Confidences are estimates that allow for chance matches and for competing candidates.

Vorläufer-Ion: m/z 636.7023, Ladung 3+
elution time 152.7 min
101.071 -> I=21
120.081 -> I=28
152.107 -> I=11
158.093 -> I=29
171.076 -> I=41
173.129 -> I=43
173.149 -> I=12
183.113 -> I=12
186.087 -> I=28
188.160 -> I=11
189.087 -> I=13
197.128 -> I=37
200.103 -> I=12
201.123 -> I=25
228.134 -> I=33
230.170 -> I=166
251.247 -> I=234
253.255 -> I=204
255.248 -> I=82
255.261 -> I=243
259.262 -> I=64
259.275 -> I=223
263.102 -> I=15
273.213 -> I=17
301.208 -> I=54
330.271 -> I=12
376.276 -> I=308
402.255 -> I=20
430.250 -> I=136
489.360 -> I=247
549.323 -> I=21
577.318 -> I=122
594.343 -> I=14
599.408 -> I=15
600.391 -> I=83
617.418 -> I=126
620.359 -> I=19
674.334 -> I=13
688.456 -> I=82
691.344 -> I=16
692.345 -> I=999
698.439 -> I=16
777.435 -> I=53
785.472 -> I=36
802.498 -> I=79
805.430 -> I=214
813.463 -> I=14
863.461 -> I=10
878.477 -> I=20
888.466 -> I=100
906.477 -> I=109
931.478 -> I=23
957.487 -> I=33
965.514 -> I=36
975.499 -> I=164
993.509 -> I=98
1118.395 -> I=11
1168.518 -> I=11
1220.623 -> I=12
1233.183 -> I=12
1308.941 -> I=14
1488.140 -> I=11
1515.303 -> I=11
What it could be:
1. [TMT6plex]-AEFDLTSLNAQLK[TMT6plex] (high)
Backbone bonds with an ion: 12 of 12
From protein: C1q domain-containing protein (MGAL_10B068460, A0A8B6BRR3)
Location: 48-60
Species: Mytilus galloprovincialis
Precursor neutral mass: 1907.085 Da
Stretches of unproven order: none
Ions assigned:
b4: 692.345
y1: 376.276
y2: 489.360
b5: 805.430
whole tag: 230.170
b7-H2O: 975.499
b2: 430.250
y3: 617.418
b3: 577.318
b6: 906.477
b6-H2O: 888.466
b7: 993.509
y3-NH3: 600.391
y4: 688.456
y5: 802.498
b1: 301.208
a5: 777.435
internal SL-CO: 173.129
internal TS-H2O: 171.076
y5-NH3: 785.472
a7: 965.514
internal LN: 228.134
internal NA-CO: 158.093
imm F: 120.081
internal NA: 186.087
internal SL: 201.123
a3: 549.323
imm Q: 101.071
a2: 402.255
a6: 878.477
a1: 273.213
y3-H2O: 599.408
internal FD: 263.102
internal TS: 189.087
b4-H2O: 674.334
internal AQ: 200.103
internal SL-H2O: 183.113

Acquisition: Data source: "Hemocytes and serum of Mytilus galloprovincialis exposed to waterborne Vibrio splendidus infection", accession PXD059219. Sample: Mytilus galloprovincialis. Sample conditions: run type: fraction series; material: hemocytes; tmt mix: 5 control and 5 Vibrio splendidus infected pools; fraction: high pH fraction 6. The digest was prepared with trypsin. Instrument used: LTQ Orbitrap Elite.